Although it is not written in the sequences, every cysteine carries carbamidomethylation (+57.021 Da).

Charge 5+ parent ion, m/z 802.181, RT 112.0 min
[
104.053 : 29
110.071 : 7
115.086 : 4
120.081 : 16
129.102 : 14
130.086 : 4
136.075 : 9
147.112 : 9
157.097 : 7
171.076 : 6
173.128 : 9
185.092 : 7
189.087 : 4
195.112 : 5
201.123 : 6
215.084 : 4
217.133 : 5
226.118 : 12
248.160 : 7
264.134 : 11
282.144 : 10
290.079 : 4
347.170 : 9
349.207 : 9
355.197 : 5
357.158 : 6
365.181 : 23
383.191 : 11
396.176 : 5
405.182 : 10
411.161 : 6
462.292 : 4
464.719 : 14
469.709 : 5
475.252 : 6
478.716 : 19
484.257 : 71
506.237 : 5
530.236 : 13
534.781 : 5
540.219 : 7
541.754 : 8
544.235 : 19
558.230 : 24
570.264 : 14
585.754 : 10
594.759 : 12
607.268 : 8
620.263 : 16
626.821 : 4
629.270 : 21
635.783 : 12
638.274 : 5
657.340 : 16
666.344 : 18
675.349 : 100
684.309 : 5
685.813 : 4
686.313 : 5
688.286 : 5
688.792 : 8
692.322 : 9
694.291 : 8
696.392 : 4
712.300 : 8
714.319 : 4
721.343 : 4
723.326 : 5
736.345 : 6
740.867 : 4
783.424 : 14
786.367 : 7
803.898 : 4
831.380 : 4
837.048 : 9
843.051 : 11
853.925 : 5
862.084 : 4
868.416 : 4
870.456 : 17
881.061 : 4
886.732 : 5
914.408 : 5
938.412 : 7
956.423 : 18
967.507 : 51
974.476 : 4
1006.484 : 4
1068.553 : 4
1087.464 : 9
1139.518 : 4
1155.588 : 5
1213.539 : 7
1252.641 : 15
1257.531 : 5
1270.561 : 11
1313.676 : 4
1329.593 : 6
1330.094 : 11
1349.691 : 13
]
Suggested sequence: EGSHFPGPFMTSIGPAESHPHTPQMPPSTPSSSFLTTK
Est. probability: 0.99
Modifications: none; Elemental formula: C178H264N46O56S2; Theoretical neutral mass: 4005.8666 Da; From protein: Gamma-interferon-inducible protein 16 (IFI16, Q16666); Protein's organism: Homo sapiens; Neutral mass: 4005.869 Da
Ions assigned:
104.053 imm M
110.071 imm H
120.081 imm F
129.102 y1-18
130.086 y1-17
147.112 y1
157.097 PS-28 internal
171.076 TS-18 internal
173.128 SI-28 internal
185.092 PS internal
189.087 TS internal
195.112 PP internal
201.123 SI internal
226.118 PQ internal
248.160 y2
264.134 PPS-18 internal
282.144 PPS internal
349.207 y3
355.197 SIGP internal
357.158 PQM internal
383.191 PPST internal
396.176 b8-18^2
405.182 b8^2
411.161 b4
462.292 y4
469.709 b9-18^2
475.252 y9-18^2
478.716 b9^2
484.257 y9^2
530.236 a5
534.781 y10^2
540.219 b5-18
544.235 b10^2
558.230 b5
585.754 b11-18^2
594.759 b11^2
626.821 y12^2
629.270 b12-18^2
638.274 b12^2
666.344 y13-18^2
675.349 y13^2
684.309 a7
685.813 b13-18^2
686.313 b13-18^2 isotope
694.291 b7-18
696.392 y6
712.300 b7
714.319 b14-18^2
723.326 b14^2
740.867 y14^2
783.424 y7
843.051 b24^3
870.456 y8
886.732 b25^3
938.412 b9-18
956.423 b9
967.507 y9
1068.553 y10
1087.464 b10
1155.588 y11
1252.641 y12
1257.531 b12-18
1329.593 b25^2
1330.094 b25^2 isotope
1349.691 y13

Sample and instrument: Organism(s): Homo sapiens. Proteins were digested with trypsin. The data were collected using HCD fragmentation.